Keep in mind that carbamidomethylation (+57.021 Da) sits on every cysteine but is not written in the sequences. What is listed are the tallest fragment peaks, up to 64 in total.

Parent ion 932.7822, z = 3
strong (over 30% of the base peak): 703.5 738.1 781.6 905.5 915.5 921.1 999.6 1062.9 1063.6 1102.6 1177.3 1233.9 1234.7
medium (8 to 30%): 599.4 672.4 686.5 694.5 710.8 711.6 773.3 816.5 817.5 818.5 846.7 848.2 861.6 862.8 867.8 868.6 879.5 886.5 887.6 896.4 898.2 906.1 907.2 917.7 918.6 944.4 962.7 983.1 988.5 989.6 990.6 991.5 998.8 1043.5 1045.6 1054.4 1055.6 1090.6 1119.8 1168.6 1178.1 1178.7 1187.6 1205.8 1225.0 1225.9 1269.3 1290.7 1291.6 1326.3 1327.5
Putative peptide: GSSVLDLENFFLDKEGTYSGQQAYK
Match confidence: secure
Modified residues: none
Formula: C125H186N30O43
Calculated mass: 2795.3290 Da
Share of listed intensity explained: 32%
Cleavages seen: 12 of 24
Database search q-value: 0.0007
From protein: Dehydrogenase/reductase SDR family member 13 (CGI_10014220, K1QSX2)
Protein positions: 184-208
Residues whose order the peaks leave open: G1-V4, F10-L12, D13-E15, G20-K25
Fragment matches: {"672.4": "b7", "694.5": "y6", "738.1": "y13++", "781.6": "y7", "848.2": "b15++", "915.5": "b9", "944.4": "y8", "998.8": "y17++", "999.6": "b18-H2O++", "1045.6": "y9", "1062.9": "b10 or y18++", "1102.6": "y10", "1119.8": "y19++", "1177.3": "y20++", "1233.9": "y21++"}

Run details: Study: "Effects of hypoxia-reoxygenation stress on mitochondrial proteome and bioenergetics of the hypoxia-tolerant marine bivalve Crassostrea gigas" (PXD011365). Derived from Magallana gigas. Protein cleavage by trypsin. Fragment tolerance: 0.5 m/z.